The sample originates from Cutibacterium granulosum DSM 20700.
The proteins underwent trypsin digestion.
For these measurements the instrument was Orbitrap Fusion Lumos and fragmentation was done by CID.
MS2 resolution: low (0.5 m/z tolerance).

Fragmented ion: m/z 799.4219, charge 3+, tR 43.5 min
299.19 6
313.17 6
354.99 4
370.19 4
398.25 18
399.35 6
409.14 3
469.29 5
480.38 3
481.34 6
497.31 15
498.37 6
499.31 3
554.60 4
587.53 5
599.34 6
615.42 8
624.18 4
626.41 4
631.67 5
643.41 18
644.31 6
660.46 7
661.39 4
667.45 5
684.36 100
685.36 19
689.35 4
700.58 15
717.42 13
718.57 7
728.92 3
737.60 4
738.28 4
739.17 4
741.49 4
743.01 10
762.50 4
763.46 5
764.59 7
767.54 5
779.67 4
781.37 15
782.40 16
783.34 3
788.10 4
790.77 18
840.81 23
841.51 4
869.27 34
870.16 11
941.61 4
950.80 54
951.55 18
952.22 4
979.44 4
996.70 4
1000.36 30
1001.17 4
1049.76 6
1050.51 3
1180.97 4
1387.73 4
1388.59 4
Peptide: ALNVVYGPPRPGDVAGAYTVSHR (firm, 99%)
Explained intensity: 40%
Protein match: UDP-glucose 4-epimerase (H641_03365, U1F035)
Protein's organism: Cutibacterium granulosum
Observed mass: 2395.244 Da
Interpreted peaks: 299.19 b3+, 398.25 b4+, 497.31 b5+, 599.34 y5+, 643.41 b6-NH3+, 644.31 b6-NH3+ isotope, 660.46 b6+, 661.39 b6+ isotope, 717.42 b7+, 762.50 y6+, 782.40 b16++, 840.81 y16++, 869.27 y17++, 950.80 y18++, 1000.36 y19++